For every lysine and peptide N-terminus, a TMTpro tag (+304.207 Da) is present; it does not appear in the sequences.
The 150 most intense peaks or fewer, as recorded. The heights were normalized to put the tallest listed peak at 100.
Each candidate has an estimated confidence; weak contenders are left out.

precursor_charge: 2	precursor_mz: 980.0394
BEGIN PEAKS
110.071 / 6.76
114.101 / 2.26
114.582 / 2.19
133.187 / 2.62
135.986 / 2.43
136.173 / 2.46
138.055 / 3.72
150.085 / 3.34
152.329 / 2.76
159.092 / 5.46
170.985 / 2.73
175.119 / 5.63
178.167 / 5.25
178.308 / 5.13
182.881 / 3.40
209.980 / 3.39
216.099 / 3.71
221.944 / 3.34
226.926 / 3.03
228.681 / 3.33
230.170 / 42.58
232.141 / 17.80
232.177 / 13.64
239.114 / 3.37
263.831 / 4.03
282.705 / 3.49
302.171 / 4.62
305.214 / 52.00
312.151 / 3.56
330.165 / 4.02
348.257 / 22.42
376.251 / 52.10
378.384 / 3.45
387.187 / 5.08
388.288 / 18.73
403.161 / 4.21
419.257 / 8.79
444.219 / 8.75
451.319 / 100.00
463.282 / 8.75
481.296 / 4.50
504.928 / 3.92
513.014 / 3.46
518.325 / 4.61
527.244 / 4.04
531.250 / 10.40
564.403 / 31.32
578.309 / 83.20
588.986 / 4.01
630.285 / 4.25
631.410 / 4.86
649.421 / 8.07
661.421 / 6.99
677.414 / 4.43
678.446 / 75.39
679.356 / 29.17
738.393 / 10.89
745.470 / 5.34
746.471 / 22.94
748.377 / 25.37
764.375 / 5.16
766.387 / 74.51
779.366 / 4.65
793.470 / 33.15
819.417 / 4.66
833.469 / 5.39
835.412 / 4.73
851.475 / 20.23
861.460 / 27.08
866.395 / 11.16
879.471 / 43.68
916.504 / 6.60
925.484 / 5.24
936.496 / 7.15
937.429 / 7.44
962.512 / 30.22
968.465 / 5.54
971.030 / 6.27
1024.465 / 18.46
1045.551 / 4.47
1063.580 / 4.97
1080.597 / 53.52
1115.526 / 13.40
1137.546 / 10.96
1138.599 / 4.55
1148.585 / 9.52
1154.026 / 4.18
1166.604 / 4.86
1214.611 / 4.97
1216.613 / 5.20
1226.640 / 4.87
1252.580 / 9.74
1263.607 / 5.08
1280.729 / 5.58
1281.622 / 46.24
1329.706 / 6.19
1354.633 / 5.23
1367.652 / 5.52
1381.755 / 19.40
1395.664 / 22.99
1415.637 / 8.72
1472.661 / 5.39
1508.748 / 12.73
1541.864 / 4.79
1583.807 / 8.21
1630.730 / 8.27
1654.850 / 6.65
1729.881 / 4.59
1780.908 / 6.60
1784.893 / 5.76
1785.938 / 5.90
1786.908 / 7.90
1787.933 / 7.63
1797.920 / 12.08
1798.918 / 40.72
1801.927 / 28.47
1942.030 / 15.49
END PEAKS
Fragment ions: 159.092 = immonium W; 302.171 = int TSI; 305.214 = tag ion; 348.257 = a1+; 376.251 = b1+; 403.161 = int TWN[Deamidated]; 451.319 = y1+; 463.282 = b2+; 564.403 = y2+; 578.309 = b3+; 661.421 = y3-NH3+; 678.446 = y3+; 679.356 = b4+; 738.393 = a5+; 748.377 = b5-H2O+; 766.387 = b5+; 793.470 = y4+; 851.475 = a6+; 861.460 = b6-H2O+; 879.471 = b6+; 962.512 = b7-H2O+; 971.030 = precursor-H2O++; 1063.580 = y6-NH3+; 1080.597 = y6+; 1138.599 = a8+; 1148.585 = b8-H2O+; 1166.604 = b8+; 1263.607 = b9-H2O+; 1281.622 = b9+; 1381.755 = y9+; 1395.664 = b10+; 1508.748 = b11+; 1583.807 = y11+
Match: ASDTSITWN[Deamidated]NLK (prob. 99%)
Chemical formula: C74[13C]14H141N17[15N]4O28 | Calculated mass: 1958.0606 Da | Precursor mass error: +1.9 ppm | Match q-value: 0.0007 | Order not fixed by the main ion series: T7-W8

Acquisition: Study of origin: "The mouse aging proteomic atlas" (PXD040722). The sample was prepared from Mus musculus. Recorded for this sample: strain: C57BL/6J; genotype: wild type; mixed in run: ages 6, 15, 24 and 30 months. Digest: trypsin. MS/MS acquired on Orbitrap Fusion Lumos.